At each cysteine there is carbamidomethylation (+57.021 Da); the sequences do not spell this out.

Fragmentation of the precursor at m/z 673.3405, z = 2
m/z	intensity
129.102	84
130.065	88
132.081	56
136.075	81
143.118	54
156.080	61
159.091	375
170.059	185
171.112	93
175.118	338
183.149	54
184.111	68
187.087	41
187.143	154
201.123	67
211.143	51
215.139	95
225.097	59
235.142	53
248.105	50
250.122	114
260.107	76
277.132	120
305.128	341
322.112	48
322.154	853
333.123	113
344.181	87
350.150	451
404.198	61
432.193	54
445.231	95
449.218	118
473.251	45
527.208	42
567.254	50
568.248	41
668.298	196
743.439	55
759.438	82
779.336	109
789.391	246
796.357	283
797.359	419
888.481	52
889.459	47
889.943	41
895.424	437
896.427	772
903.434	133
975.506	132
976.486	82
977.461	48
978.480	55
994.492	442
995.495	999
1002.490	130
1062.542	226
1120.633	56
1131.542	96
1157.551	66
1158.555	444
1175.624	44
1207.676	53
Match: TLEVNPMTGEVR - fairly high, 90%
Modified residues: none | Theoretical neutral mass: 1344.6708 Da | Precursor error: -3.2 ppm | Backbone bonds with an ion: 5 of 11 | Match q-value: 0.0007 | Source protein: Protocadherin beta-16 (PCDHB16, Q9NRJ7) | Location: 291-302 | Organism: Homo sapiens | Precursor neutral mass: 1344.666 Da
Peak assignments: y1 (175.118), y7 (789.391), y8 (903.434), y10 (1131.542), b2 (215.139), b3 (344.181), a2 (187.143)

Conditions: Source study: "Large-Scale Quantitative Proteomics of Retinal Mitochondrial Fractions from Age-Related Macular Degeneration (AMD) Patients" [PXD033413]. The sample was sourced from Homo sapiens. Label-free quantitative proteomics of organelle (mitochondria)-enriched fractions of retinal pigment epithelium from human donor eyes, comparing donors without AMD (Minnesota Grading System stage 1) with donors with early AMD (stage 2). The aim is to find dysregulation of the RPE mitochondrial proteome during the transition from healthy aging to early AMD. Sample details: material: retinal pigment epithelium, organelle-enriched fraction; clinical group: no AMD (Minnesota Grading System stage 1). The peptides come from proteins digested with trypsin. The mass spectrometer used for acquisition was Orbitrap Fusion Lumos.